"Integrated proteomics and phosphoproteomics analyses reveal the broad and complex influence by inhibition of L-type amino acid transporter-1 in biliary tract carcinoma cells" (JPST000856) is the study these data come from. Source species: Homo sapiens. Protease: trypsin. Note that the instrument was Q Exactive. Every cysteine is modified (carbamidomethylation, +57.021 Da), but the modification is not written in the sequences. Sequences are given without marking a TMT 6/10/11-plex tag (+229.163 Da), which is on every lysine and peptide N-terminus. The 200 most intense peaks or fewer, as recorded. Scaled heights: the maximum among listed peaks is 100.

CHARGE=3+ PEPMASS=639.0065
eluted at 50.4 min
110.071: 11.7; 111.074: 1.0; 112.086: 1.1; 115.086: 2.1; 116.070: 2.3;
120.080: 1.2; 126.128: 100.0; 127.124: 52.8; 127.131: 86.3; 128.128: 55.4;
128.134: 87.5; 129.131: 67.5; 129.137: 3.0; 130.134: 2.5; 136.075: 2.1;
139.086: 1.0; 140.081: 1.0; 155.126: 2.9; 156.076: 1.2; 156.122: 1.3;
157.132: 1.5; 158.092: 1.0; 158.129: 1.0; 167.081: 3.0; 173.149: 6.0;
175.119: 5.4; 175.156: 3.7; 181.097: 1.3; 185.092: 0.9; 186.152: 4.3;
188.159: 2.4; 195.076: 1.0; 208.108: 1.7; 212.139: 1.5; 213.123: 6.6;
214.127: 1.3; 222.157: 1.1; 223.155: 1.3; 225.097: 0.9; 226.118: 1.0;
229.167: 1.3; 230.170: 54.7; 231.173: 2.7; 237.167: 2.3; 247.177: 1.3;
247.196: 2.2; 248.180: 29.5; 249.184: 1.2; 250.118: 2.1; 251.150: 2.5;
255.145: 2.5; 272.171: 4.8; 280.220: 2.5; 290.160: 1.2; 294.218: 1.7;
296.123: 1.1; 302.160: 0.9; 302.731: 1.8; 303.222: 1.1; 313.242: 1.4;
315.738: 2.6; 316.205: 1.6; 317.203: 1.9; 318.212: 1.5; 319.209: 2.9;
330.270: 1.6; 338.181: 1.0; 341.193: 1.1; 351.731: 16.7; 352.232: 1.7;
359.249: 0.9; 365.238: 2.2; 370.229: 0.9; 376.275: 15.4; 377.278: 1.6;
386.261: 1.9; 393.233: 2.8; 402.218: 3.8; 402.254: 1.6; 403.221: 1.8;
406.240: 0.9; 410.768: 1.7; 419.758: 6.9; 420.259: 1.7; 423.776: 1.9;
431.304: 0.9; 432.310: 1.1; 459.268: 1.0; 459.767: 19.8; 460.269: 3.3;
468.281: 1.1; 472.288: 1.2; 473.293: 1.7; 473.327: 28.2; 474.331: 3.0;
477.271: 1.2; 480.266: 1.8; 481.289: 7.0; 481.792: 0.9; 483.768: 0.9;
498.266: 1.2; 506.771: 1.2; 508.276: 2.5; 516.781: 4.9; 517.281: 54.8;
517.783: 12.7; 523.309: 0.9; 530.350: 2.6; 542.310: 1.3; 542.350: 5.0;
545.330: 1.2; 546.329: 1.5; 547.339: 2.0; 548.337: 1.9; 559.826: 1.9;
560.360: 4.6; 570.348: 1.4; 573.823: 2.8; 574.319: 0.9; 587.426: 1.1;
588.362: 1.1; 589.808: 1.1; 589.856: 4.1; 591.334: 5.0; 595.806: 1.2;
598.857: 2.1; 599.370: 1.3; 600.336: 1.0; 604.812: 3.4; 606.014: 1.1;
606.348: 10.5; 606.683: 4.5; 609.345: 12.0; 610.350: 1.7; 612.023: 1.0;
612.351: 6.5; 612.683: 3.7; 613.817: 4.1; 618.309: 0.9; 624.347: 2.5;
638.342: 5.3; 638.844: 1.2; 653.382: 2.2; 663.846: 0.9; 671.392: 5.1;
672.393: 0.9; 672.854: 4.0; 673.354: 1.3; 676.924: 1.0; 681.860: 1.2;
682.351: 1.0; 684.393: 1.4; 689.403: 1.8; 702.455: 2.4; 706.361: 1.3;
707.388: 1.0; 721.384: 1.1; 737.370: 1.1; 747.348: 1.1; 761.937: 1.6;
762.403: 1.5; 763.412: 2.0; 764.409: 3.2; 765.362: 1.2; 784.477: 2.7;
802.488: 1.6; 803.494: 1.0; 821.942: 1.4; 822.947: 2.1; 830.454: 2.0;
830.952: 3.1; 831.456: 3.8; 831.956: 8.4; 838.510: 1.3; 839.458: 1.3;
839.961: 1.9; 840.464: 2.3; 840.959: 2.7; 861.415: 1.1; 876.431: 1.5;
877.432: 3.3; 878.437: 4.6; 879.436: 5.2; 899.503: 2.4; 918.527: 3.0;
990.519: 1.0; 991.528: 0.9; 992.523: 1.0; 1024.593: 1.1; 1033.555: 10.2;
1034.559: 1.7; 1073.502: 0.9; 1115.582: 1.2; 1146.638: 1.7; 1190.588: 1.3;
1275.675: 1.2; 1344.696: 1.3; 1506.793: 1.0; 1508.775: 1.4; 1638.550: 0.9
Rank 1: KDTDDIES[+79.9663]PK
Confidence in the match: 99%
Modifications: phosphorylation on S8; Explained intensity: 67%; From protein: LIM and calponin homology domains-containing protein 1 (LIMCH1, Q9UPQ0); Protein positions: 162-171; Neutral mass: 1913.998 Da
Assigned peaks:
376.28  y1
473.33  y2
237.17  y2(2+)
587.43  b1
294.22  b1(2+)
702.46  b2
351.73  b2(2+)
402.25  b3(2+)
918.53  b4
459.77  b4(2+)
1033.56  b5
517.28  b5(2+)
1146.64  b6
573.82  b6(2+)
1275.68  b7
359.25  y1-NH3
542.35  y3-H3PO4
671.39  y4-H3PO4
784.48  y5-H3PO4
899.50  y6-H3PO4
1115.58  y8-H3PO4
508.28  b5-H2O(2+)
1344.70  b8-H3PO4
672.85  b8-H3PO4(2+)
721.38  b9-H3PO4(2+)
606.35  precursor-H3PO4(3+)
230.17  cleaved tag
126.13  reporter
127.12  reporter
127.13  reporter
128.13  reporter
128.13  reporter
129.13  reporter
129.14  reporter
130.13  reporter
231.17  cleaved tag+i
352.23  b2(2+)+i
377.28  y1+i
460.27  b4(2+)+i
474.33  y2+i
517.78  b5(2+)+i
606.68  precursor-H3PO4(3+)+i
672.39  y4-H3PO4+i
673.35  b8-H3PO4(2+)+i
1034.56  b5+i